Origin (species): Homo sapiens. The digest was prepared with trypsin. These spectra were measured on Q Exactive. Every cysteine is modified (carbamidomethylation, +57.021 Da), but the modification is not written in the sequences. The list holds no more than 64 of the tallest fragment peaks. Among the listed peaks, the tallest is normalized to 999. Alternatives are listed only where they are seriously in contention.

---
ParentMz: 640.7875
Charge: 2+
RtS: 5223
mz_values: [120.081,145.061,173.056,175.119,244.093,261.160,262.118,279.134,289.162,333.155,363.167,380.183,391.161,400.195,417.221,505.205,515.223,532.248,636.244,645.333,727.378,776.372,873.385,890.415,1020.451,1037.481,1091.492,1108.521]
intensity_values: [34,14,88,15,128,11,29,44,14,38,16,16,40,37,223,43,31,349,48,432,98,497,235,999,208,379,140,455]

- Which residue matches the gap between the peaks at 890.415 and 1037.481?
  With a residue mass of 147.068, phenylalanine (F) matches the gap of 147.066.

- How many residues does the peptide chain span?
  It has 10 residues.

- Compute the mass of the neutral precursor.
  1279.560 Da, which is the difference m/z − 1.00728 multiplied by 2.

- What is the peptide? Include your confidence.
  (carb)-EAFNMIDQNR
Confidence in the match: fairly high
Could also be: none

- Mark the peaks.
  120.081: imm. F
145.061: a1
173.056: b1
175.119: y1
244.093: b2
262.118: int FN
289.162: y2
333.155: int AFN
363.167: a3
391.161: b3
400.195: y3-NH3
417.221: y3
505.205: b4
515.223: y4-NH3
532.248: y4
636.244: b5
645.333: y5
776.372: y6
873.385: y7-NH3
890.415: y7
1020.451: y8-NH3
1037.481: y8
1091.492: y9-NH3
1108.521: y9